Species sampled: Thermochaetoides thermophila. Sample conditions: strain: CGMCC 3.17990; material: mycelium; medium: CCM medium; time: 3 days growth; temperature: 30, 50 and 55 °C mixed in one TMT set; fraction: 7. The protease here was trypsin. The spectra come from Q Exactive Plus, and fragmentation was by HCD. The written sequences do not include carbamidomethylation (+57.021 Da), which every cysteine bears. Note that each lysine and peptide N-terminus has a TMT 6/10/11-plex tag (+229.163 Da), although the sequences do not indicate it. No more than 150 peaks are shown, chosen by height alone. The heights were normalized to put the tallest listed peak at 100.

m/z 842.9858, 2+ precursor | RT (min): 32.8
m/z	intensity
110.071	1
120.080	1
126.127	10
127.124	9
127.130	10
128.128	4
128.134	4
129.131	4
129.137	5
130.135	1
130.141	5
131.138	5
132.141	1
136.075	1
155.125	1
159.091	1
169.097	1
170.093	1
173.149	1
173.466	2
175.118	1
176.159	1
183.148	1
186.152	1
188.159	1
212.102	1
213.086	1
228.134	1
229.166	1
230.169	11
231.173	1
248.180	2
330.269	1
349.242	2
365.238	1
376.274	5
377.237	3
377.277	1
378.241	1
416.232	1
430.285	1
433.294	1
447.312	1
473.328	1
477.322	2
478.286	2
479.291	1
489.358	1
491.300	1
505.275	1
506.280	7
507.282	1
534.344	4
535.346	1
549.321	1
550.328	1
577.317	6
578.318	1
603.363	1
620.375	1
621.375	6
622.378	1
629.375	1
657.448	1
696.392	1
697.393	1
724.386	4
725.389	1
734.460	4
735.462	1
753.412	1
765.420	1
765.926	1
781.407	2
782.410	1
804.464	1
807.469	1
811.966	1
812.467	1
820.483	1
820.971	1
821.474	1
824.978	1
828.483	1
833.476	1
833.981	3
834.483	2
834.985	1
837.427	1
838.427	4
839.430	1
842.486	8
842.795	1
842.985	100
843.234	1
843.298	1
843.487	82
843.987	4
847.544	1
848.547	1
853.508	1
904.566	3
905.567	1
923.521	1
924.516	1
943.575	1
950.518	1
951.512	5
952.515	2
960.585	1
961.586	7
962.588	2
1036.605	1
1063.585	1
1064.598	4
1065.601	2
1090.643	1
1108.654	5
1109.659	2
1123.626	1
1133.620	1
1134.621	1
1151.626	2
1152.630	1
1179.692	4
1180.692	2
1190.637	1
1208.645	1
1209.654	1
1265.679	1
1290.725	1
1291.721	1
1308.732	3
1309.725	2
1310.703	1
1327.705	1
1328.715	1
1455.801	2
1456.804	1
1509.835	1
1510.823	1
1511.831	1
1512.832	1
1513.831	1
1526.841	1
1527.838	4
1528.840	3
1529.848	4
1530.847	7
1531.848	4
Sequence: FEAFGGLLSGTK
Estimated confidence: 99%
Mods: only the fixed ones
Chemical formula: C73[13C]8H127N15[15N]2O21
Theoretical neutral mass: 1683.9602 Da
From protein: Trehalase (CTHT_0062430, G0SE50)
Protein positions: 601-612
Organism: Chaetomium thermophilum
Observed mass: 1683.957 Da
Ions assigned: {"120.080": "immonium F", "126.127": "reporter", "127.124": "reporter", "127.130": "reporter", "128.128": "reporter", "128.134": "reporter", "129.131": "reporter", "129.137": "reporter", "130.135": "reporter", "130.141": "reporter", "131.138": "reporter", "132.141": "reporter M+1", "228.134": "GGL internal", "230.169": "whole tag", "231.173": "whole tag M+1", "349.242": "a1", "376.274": "y1", "377.237": "b1", "377.277": "y1 M+1", "378.241": "b1 M+1", "477.322": "y2", "478.286": "a2", "479.291": "a2 M+1", "506.280": "b2", "507.282": "b2 M+1", "534.344": "y3", "535.346": "y3 M+1", "549.321": "a3", "550.328": "a3 M+1", "577.317": "b3", "578.318": "b3 M+1", "603.363": "y4-H2O", "621.375": "y4", "622.378": "y4 M+1", "696.392": "a4", "697.393": "a4 M+1", "724.386": "b4", "725.389": "b4 M+1", "734.460": "y5", "735.462": "y5 M+1", "753.412": "a5", "781.407": "b5", "782.410": "b5 M+1", "833.981": "precursor-H2O++", "834.483": "precursor-H2O++ M+1", "834.985": "precursor-H2O++ M+2", "838.427": "b6", "839.430": "b6 M+1", "842.985": "precursor++", "843.487": "precursor++ M+1", "843.987": "precursor++ M+2", "847.544": "y6", "848.547": "y6 M+1", "904.566": "y7", "905.567": "y7 M+1", "923.521": "a7", "943.575": "y8-H2O", "951.512": "b7", "952.515": "b7 M+1", "961.586": "y8", "962.588": "y8 M+1", "1036.605": "a8", "1064.598": "b8", "1065.601": "b8 M+1", "1090.643": "y9-H2O", "1108.654": "y9", "1109.659": "y9 M+1", "1123.626": "a9", "1133.620": "b9-H2O", "1134.621": "b9-H2O M+1", "1151.626": "b9", "1152.630": "b9 M+1", "1179.692": "y10", "1180.692": "y10 M+1", "1190.637": "b10-H2O", "1208.645": "b10", "1209.654": "b10 M+1", "1290.725": "y11-H2O", "1291.721": "y11-H2O M+1", "1308.732": "y11", "1309.725": "y11 M+1"}